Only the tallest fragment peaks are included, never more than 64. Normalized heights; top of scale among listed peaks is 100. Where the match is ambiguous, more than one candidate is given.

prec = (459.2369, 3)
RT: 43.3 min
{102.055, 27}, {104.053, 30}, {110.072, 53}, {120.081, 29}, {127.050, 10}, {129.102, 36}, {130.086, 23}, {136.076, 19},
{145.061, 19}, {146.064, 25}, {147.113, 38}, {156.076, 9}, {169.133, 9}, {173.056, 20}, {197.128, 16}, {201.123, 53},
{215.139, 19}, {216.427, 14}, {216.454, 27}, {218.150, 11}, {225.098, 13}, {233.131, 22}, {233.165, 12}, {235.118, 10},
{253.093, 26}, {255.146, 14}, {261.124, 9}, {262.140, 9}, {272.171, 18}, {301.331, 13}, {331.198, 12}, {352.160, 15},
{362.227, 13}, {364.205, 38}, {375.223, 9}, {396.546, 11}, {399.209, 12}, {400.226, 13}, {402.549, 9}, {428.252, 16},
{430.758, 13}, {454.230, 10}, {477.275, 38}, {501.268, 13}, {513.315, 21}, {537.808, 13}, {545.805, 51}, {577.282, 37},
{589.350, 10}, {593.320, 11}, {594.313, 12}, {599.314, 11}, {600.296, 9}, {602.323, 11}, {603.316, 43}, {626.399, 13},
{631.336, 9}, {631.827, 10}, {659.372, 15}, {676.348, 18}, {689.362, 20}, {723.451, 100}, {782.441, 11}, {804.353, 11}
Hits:
* DGEVDHPIIQPR | very strong
Modifications: none; Elemental formula: C59H94N18O20; Calculated monoisotopic mass: 1374.6892 Da; Precursor error: -0.2 ppm; Share of listed intensity explained: 29%; Backbone bonds with an ion: 8 of 11; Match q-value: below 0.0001; Protein match: Voltage-dependent L-type calcium channel subunit alpha-1C (Cacna1c, Q01815); Protein positions: 1078-1089; Measured neutral mass: 1374.689 Da; Stretches of unproven order: D1-G2, V4-D5, P11-R12
Assignments:
{102.055, 27} (imm. E), {104.053, 30} (n/a), {110.072, 53} (imm. H), {120.081, 29} (n/a), {127.050, 10} (n/a), {129.102, 36} (n/a), {130.086, 23} (n/a), {136.076, 19} (n/a),
{145.061, 19} (a2+), {146.064, 25} (n/a), {147.113, 38} (n/a), {156.076, 9} (n/a), {169.133, 9} (n/a), {173.056, 20} (b2+), {197.128, 16} (n/a), {201.123, 53} (n/a),
{215.139, 19} (n/a), {216.427, 14} (n/a), {216.454, 27} (n/a), {218.150, 11} (n/a), {225.098, 13} (n/a), {233.131, 22} (n/a), {233.165, 12} (n/a), {235.118, 10} (n/a),
{253.093, 26} (n/a), {255.146, 14} (y2-NH3+), {261.124, 9} (n/a), {262.140, 9} (n/a), {272.171, 18} (y2+), {301.331, 13} (n/a), {331.198, 12} (n/a), {352.160, 15} (internal VDH),
{362.227, 13} (y6++), {364.205, 38} (n/a), {375.223, 9} (n/a), {396.546, 11} (n/a), {399.209, 12} (n/a), {400.226, 13} (y3+), {402.549, 9} (n/a), {428.252, 16} (n/a),
{430.758, 13} (y7++), {454.230, 10} (n/a), {477.275, 38} (n/a), {501.268, 13} (n/a), {513.315, 21} (y4+), {537.808, 13} (y9++), {545.805, 51} (n/a), {577.282, 37} (n/a),
{589.350, 10} (n/a), {593.320, 11} (y10-H2O++), {594.313, 12} (n/a), {599.314, 11} (n/a), {600.296, 9} (n/a), {602.323, 11} (y10++), {603.316, 43} (n/a), {626.399, 13} (y5+),
{631.336, 9} (n/a), {631.827, 10} (n/a), {659.372, 15} (n/a), {676.348, 18} (n/a), {689.362, 20} (n/a), {723.451, 100} (y6+), {782.441, 11} (n/a), {804.353, 11} (n/a)

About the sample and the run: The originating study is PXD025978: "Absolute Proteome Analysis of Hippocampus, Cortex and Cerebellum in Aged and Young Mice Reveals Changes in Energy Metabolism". Source organism: Mus musculus. Experimental condition: strain: C57BL/10J; extract: SDS lysate, MED FASP LysC and trypsin digest. Enzyme used for proteolysis: trypsin. The spectra come from Q Exactive HF, and fragmentation was by HCD.